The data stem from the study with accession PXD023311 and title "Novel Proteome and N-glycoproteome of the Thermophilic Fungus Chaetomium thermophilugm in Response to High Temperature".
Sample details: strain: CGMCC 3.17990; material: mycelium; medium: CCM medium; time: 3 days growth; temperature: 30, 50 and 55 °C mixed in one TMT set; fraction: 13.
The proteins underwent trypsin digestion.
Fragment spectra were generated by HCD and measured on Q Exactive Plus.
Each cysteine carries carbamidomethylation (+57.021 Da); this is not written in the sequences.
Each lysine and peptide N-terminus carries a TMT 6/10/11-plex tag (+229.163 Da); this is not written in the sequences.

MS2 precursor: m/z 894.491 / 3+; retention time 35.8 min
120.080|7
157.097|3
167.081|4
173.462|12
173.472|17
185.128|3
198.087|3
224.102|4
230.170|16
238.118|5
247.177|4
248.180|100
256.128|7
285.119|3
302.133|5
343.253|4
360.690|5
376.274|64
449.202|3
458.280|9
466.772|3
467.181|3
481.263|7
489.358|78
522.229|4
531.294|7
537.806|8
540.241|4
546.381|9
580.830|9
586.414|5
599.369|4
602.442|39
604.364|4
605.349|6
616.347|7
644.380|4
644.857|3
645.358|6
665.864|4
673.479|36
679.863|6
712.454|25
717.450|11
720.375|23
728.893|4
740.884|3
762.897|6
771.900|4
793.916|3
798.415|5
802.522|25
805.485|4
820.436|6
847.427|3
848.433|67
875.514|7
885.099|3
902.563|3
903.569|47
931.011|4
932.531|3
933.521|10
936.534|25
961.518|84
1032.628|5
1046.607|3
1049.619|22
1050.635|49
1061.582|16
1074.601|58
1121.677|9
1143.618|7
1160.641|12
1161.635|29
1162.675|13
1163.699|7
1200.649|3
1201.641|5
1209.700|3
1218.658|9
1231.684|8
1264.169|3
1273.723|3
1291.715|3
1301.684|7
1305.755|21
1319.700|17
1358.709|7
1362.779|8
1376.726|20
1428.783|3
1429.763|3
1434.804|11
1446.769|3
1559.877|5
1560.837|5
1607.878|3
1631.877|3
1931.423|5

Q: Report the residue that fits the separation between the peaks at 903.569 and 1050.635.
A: The gap is 147.066, which matches phenylalanine (F), residue mass 147.068.

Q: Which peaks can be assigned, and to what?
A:
| m/z | ion |
|---|---|
| 376.27 | y1 |
| 489.36 | y2 |
| 602.44 | y3 |
| 673.48 | y4 |
| 802.52 | y5 |
| 903.57 | y6 |
| 1050.64 | y7 |
| 1121.68 | y8 |
| 1305.76 | y10 |
| 1362.78 | y11 |
| 1607.88 | y14 |
| 343.25 | b1 |
| 458.28 | b2 |
| 605.35 | b3 |
| 720.38 | b4 |
| 848.43 | b5 |
| 961.52 | b6 |
| 1074.60 | b7 |
| 1161.64 | b8 |
| 1218.66 | b9 |
| 1319.70 | b10 |
| 1376.73 | b11 |
| 1032.63 | y7-H2O |
| 644.38 | y10-H2O++ |
| 1143.62 | b8-H2O |
| 1200.65 | b9-H2O |
| 1301.68 | b10-H2O |
| 1358.71 | b11-H2O |
| 820.44 | a5 |
| 933.52 | a6 |
| 1046.61 | a7 |
| 185.13 | AI internal |
| 238.12 | TGP-H2O internal |
| 256.13 | TGP internal |
| 302.13 | TEA internal |
| 449.20 | AFTE internal |
| 120.08 | Imm-F |
| 230.17 | tag ion |

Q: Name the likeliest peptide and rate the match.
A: LDFDQIISGTGPSAFTEAILK, probability 90%

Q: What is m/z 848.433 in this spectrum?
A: Identity of m/z 848.433: b5 - the first 5 residues (LDFDQ), charge 1+.